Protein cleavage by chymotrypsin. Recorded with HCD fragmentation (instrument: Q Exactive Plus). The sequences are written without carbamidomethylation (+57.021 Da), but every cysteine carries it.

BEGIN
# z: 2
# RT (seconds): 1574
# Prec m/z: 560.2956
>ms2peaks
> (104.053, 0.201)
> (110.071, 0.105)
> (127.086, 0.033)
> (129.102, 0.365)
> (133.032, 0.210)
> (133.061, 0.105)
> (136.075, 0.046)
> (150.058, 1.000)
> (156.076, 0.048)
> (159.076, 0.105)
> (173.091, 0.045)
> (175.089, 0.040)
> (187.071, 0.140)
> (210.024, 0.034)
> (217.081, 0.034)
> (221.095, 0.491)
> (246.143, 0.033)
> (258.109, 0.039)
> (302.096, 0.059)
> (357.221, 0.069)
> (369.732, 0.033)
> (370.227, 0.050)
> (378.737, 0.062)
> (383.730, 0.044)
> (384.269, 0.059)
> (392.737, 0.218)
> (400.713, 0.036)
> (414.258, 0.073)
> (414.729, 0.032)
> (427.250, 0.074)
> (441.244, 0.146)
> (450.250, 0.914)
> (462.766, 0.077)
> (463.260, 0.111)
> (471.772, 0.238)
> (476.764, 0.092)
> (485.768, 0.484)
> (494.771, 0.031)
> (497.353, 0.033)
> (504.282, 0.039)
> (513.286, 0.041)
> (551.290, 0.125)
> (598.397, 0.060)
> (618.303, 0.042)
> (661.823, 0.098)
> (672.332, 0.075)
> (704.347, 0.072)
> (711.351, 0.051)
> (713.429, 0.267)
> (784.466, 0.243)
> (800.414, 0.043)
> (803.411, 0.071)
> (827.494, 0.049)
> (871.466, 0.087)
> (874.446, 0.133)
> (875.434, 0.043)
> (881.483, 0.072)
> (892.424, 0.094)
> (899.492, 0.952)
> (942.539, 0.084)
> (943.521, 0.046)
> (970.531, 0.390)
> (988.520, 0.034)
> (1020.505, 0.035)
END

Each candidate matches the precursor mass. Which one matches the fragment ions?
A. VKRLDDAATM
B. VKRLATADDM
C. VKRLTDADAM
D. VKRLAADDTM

The answer is C, VKRLTDADAM.

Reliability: confident
Explained peaks:
104.053	imm M
150.058	y(1)
159.076	internal DA-CO
187.071	internal DA
217.081	internal TD
221.095	y(2)
258.109	internal ADA
302.096	internal DAD
357.221	b(6)²⁺
383.730	b(7)-H2O²⁺
384.269	b(3)
392.737	b(7)²⁺
441.244	b(8)-H2O²⁺
450.250	b(8)²⁺
476.764	b(9)-H2O²⁺
485.768	b(9)²⁺
497.353	b(4)
551.290	precursor-H2O²⁺
598.397	b(5)
713.429	b(6)
784.466	b(7)
881.483	b(8)-H2O
892.424	y(8)
899.492	b(8)
942.539	a(9)
970.531	b(9)
1020.505	y(9)